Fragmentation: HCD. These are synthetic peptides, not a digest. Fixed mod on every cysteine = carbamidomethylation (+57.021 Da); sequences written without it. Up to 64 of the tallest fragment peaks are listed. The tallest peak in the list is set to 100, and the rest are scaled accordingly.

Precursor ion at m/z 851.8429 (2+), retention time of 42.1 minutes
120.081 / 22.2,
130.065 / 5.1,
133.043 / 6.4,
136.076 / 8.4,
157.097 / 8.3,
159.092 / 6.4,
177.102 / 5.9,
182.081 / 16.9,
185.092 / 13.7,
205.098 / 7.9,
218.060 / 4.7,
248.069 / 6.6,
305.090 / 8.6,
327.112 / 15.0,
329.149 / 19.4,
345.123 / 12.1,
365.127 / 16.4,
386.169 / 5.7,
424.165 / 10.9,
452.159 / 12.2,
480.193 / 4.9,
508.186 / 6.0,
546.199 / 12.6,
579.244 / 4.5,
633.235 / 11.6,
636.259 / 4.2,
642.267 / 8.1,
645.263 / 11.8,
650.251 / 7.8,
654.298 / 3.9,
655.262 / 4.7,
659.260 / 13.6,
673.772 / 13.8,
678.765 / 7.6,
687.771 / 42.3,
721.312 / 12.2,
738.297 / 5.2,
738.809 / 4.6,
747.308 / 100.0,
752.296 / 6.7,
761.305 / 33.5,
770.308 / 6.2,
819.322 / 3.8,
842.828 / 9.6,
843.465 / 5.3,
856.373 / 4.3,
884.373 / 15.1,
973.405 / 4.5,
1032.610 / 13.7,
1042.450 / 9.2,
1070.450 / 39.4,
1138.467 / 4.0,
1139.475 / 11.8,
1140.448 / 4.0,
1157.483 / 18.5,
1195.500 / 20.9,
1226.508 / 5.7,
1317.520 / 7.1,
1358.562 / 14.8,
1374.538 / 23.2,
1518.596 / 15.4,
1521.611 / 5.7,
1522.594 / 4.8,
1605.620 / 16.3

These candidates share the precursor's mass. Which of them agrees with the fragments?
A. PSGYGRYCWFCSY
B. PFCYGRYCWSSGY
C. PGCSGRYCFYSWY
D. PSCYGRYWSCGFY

PSCYGRYWSCGFY, choice D.

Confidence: 0.99
Annotated peaks: b11^2+ 687.771; b8 1070.450; b12^2+ 761.305; b11 1374.538; imm F 120.081; y9 1195.500; y2 329.149; b9 1157.483; y1 182.081; int CGF 365.127; y12 1605.620; y11 1518.596; b7 884.373; b3-H2O 327.112; y10 1358.562; b2 185.092; b10^2+ 659.260; y4 546.199; b6 721.312; int SCGF 452.159; b3 345.123; b9-H2O 1139.475; y5 633.235; p-H2O^2+ 842.828; a8 1042.450; int SCG 305.090; imm Y 136.076; a2 157.097; int GF 205.098; b10-H2O^2+ 650.251; b11-H2O^2+ 678.765; b10 1317.520; b12-H2O^2+ 752.296; int SC 248.069; imm W 159.092; imm C(cam) 133.043; b4 508.186; int GF-CO 177.102; b12 1521.611; y3 386.169; a4 480.193; int CG 218.060; b9^2+ 579.244; a7 856.373; b9-NH3 1140.448; y8 1138.467